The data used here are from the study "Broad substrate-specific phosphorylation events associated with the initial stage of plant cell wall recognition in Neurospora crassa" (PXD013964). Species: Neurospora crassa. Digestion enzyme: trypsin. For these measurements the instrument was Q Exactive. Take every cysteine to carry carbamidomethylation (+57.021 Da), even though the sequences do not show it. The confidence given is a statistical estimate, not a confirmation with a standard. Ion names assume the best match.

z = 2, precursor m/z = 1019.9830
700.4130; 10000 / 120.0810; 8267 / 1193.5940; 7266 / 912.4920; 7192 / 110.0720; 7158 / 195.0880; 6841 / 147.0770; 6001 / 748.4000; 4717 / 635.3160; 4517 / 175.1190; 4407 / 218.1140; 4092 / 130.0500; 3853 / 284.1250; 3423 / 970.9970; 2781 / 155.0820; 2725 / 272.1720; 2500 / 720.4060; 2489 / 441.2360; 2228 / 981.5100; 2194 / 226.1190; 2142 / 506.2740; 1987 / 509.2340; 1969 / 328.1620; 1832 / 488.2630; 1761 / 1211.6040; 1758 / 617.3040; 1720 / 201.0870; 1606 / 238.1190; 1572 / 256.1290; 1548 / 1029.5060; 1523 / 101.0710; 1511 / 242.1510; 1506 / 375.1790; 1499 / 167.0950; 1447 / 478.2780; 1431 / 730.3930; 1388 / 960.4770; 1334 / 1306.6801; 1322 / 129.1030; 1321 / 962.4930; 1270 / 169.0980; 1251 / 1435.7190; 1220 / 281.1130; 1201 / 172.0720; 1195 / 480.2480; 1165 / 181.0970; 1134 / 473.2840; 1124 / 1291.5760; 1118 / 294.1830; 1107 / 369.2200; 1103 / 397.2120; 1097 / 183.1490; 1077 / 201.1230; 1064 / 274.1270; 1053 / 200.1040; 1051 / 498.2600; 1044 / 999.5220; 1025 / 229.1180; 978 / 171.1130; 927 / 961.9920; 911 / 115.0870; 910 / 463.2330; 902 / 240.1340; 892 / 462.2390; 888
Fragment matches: 175.1190 is y1 +R | 473.2840 is y4 +NAL | 700.4130 is y7 +GGI | 912.4920 is y9 +PD | 1291.5760 is y12 +PDS[+79.9663] | 195.0880 is b2 +HG | 506.2740 is b5 +PTL | 635.3160 is b6 +E | 748.4000 is b7 +L | 960.4770 is b9 +PD | 981.5100 is y10-H3PO4 | 1193.5940 is y12-H3PO4 | 1306.6801 is y13-H3PO4 | 1435.7190 is y14-H3PO4 | 274.1270 is b3-H2O | 375.1790 is b4-H2O | 488.2630 is b5-H2O | 617.3040 is b6-H2O | 730.3930 is b7-H2O | 1029.5060 is b10-H3PO4 | 167.0950 is a2 | 478.2780 is a5 | 720.4060 is a7 | 970.9970 is parent-H3PO4²⁺ | 155.0820 is internal GP | 171.1130 is internal GI | 238.1190 is internal GPT-H2O | 256.1290 is internal GPT | 441.2360 is internal PTLE | 110.0720 is Imm-H
Putative peptide: HGPTLELPDS[+79.9663]PDGGINALR 0.99
Theoretical neutral mass: 2037.9521 Da; Intensity explained: 58%; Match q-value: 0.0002